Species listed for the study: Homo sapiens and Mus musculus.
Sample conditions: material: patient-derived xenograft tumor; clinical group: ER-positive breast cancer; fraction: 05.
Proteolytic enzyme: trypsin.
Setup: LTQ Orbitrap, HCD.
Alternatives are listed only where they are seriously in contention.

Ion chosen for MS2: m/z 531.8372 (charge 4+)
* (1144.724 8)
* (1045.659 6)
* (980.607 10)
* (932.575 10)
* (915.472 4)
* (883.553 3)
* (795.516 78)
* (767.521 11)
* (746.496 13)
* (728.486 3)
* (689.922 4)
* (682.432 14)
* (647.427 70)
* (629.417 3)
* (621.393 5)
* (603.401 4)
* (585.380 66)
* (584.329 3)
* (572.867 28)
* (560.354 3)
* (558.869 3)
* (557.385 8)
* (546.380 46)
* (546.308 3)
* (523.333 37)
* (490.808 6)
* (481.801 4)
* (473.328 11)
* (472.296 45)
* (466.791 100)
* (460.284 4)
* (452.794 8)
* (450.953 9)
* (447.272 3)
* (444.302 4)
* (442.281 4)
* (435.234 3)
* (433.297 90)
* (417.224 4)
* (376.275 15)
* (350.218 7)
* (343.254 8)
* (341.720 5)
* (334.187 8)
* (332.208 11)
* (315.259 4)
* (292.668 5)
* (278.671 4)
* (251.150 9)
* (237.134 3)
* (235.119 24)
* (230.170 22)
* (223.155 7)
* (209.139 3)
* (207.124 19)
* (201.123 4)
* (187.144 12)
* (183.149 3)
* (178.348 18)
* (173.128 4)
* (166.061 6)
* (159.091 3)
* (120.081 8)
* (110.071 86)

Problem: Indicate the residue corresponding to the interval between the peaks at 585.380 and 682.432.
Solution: Subtraction gives 97.052, which matches the residue mass of proline (P) (97.053).

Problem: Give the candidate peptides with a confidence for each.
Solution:
1. [+229.1629]-IEIPIHIVPHVTIGK[+229.1629] (secure, 99%)

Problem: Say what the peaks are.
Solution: 466.791 is b6++ | 433.297 is y2 | 110.071 is immonium H | 795.516 is b5 | 647.427 is y4 | 585.380 is b3 | 546.380 is y3 | 472.296 is b2 | 523.333 is b7++ | 572.867 is b8++ | 235.119 is int. PH | 230.170 is tag ion | 207.124 is int. PH-CO | 376.275 is y1 | 682.432 is b4 | 746.496 is y5 | 767.521 is a5 | 980.607 is y7 | 932.575 is b6 | 251.150 is int. IH | 557.385 is a3 | 334.187 is int. VPH | 343.254 is b1 | 1144.724 is b8 | 350.218 is int. HIV | 223.155 is int. IH-CO | 490.808 is y7++ | 1045.659 is b7 | 621.393 is b9++ | 315.259 is a1 | 444.302 is a2 | 689.922 is b10++ | 201.123 is int. VT | 442.281 is y6++ | 460.284 is b10+++ | 481.801 is y7-H2O++ | 173.128 is int. VT-CO | 237.134 is int. HV | 629.417 is y4-H2O | 447.272 is int. HIVP | 209.139 is int. HV-CO | 435.234 is int. PHVT | 883.553 is y6 | 728.486 is y5-H2O | 560.354 is int. PIHIV

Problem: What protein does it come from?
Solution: Lys-63-specific deubiquitinase BRCC36 (BRCC3, P46736, Homo sapiens), residues 212 to 226.

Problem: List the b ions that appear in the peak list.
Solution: b1, b2, b3, b4, b5, b6, b7, b8, b9 and b10.